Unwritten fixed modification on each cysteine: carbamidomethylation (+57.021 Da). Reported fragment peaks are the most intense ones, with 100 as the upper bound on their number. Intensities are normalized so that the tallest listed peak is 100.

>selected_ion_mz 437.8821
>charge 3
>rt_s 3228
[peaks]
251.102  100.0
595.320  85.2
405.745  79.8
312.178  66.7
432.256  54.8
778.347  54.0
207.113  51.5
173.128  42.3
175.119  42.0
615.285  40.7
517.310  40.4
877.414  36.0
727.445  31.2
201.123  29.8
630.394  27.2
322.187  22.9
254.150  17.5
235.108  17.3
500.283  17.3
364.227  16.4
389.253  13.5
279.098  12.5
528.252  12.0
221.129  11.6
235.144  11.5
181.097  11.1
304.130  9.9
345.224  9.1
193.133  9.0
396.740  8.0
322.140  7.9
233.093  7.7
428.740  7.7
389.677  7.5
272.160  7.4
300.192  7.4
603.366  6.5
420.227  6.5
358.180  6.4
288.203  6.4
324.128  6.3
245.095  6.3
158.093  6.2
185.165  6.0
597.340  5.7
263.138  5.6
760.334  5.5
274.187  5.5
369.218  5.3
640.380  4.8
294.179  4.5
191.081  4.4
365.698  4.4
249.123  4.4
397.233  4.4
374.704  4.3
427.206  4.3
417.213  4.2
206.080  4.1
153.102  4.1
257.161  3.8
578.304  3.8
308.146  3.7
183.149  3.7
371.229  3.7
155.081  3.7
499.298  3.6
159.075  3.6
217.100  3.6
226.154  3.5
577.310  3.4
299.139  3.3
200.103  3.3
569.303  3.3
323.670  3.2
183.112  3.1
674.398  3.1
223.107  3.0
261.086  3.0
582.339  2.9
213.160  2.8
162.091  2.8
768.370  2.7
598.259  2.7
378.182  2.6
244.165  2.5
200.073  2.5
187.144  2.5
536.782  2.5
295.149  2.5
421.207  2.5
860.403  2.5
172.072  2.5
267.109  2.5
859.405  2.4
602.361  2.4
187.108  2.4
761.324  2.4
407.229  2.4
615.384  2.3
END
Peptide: YASIVYSTDHR
Chance of being right: 99%
Calculated mass: 1310.6255 Da
Precursor mass error: -0.8 ppm
Protein match: Succinyl-CoA ligase beta subunit (sucC1, O67330)
Protein positions: 102-112
Taxon: Aquifex aeolicus
Measured neutral mass: 1310.624 Da
Order not shown by the fragments: Y1-A2
Peak labels: 158.093 = y1-NH3, 175.119 = y1, 207.113 = a2, 217.100 = b2-H2O, 235.108 = b2, 254.150 = int(ASI-H2O), 272.160 = int(ASI), 295.149 = y2-NH3, 299.139 = y5-H2O^2, 300.192 = int(SIV), 304.130 = b3-H2O, 308.146 = y5^2, 312.178 = y2, 322.140 = b3, 371.229 = int(ASIV), 389.677 = y6^2, 417.213 = b4-H2O, 427.206 = y3, 528.252 = y4, 598.259 = y5-NH3, 615.285 = y5, 760.334 = y6-H2O, 761.324 = y6-NH3, 778.347 = y6, 859.405 = y7-H2O, 860.403 = y7-H2O iso1, 877.414 = y7

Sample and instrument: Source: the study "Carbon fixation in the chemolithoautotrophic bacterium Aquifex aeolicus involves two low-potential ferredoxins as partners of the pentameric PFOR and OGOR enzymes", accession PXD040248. Biological source: Aquifex aeolicus. Shotgun proteomic profiling of the chemolithoautotrophic hyperthermophile Aquifex aeolicus grown on hydrogen, thiosulfate and CO2, to check which carbon fixation enzymes (reverse TCA cycle, putative Wood-Ljungdahl-like pathway) are produced. These two runs are duplicate total-protein extracts prepared with the S-Trap method; there is no experimental contrast. Experimental condition: strain: VF5; material: cells; medium: SME mineral medium with thiosulfate under H2/CO2; time: late exponential phase; extract: total protein extract (5% SDS), S-Trap digestion. The digest was prepared with trypsin. Acquisition details: instrument Q Exactive, fragmentation HCD.